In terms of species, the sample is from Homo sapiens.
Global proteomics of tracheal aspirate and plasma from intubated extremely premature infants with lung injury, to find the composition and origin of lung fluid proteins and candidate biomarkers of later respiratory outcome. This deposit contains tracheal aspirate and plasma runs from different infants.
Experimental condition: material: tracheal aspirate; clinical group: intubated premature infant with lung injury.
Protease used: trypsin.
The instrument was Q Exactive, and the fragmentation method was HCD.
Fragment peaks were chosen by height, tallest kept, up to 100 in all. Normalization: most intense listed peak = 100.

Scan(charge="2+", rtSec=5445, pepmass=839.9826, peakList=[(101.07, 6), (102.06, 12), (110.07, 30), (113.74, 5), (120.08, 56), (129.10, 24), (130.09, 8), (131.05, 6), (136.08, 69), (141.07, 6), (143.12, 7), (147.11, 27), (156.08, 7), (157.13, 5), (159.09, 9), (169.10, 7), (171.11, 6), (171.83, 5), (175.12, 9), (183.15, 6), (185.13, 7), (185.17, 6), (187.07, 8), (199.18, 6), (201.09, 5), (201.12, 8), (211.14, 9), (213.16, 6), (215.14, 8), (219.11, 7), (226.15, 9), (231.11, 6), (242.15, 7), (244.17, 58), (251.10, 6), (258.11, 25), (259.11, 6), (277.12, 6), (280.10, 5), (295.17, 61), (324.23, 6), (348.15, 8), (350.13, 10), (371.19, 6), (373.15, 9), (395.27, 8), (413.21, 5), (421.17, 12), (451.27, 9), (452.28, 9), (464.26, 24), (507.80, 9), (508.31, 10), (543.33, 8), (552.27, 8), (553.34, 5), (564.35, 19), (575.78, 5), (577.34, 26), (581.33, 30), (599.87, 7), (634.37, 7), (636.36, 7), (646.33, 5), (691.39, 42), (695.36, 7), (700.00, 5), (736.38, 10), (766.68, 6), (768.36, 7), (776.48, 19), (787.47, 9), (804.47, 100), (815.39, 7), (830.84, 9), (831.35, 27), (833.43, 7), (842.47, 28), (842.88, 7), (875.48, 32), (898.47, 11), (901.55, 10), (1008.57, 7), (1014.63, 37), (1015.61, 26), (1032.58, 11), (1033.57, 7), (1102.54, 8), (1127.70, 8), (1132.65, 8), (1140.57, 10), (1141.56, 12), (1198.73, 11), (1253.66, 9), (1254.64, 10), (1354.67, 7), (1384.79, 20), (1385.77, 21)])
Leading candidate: ALHAAIGGIPLLAGEYI [almost certain, 99%]
PTMs: none
Molecular formula: C79H127N19O21
Calculated monoisotopic mass: 1677.9454 Da
Mass error: +3.1 ppm
Bonds covered: 11 of 16
Source protein: Napsin-A (NAPSA, O96009)
Protein's organism: Homo sapiens
Measured neutral mass: 1677.951 Da
Order taken from the database: A1-L2, H3-A5, G14-E15, Y16-I17
Matched peaks:
  295.17 y2+
  552.27 y5+
  875.48 y8+
  185.13 b2+
  464.26 b5+
  577.34 b6+
  634.37 b7+
  691.39 b8+
  804.47 b9+
  451.27 b10++
  1014.63 b11+
  507.80 b11++
  1127.70 b12+
  564.35 b12++
  1198.73 b13+
  599.87 b13++
  1384.79 b15+
  157.13 a2+
  776.48 a9+
  242.15 internal AIG
  258.11 internal AGE
  324.23 internal IPL
  350.13 internal GEY
  371.19 internal LAGE
  395.27 internal PLLA
  421.17 internal AGEY
  581.33 internal PLLAGE
  102.06 Imm-E
  110.07 Imm-H
  136.08 Imm-Y
  508.31 b11++ isotope